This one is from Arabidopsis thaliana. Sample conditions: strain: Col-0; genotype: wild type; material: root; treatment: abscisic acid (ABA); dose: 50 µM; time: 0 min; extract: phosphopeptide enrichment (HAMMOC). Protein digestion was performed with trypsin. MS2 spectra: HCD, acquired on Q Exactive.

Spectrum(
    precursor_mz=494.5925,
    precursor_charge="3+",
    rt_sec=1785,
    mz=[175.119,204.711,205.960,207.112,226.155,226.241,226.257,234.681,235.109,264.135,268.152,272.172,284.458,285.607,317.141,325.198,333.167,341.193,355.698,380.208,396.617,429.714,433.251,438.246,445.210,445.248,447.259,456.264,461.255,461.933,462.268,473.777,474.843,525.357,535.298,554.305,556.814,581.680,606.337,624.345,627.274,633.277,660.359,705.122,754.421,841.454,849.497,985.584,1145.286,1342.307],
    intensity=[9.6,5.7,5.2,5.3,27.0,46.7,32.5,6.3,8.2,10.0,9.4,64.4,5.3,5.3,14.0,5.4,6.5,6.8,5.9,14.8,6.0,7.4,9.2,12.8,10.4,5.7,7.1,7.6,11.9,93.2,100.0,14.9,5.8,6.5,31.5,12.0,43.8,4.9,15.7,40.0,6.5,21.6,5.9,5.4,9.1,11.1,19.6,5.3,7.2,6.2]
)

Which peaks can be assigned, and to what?
175.119 = y(1)+ | 272.172 = y(2)+ | 633.277 = y(5)+ | 317.141 = y(5)++ | 429.714 = y(7)++ | 325.198 = b(3)+ | 624.345 = b(6)+ | 849.497 = b(8)+ | 473.777 = b(9)++ | 341.193 = y(3)-H3PO4+ | 438.246 = y(4)-H3PO4+ | 535.298 = y(5)-H3PO4+ | 268.152 = y(5)-H3PO4++ | 606.337 = b(6)-H2O+ | 556.814 = b(11)-H3PO4++ | 461.933 = p-H3PO4+++ | 226.155 = PK internal | 462.268 = p-H3PO4+++ M+1

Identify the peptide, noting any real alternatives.
APRPTTPKPPS[Phospho]PR
Certainty: very strong

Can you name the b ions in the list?
b3, b6, b8 and b9.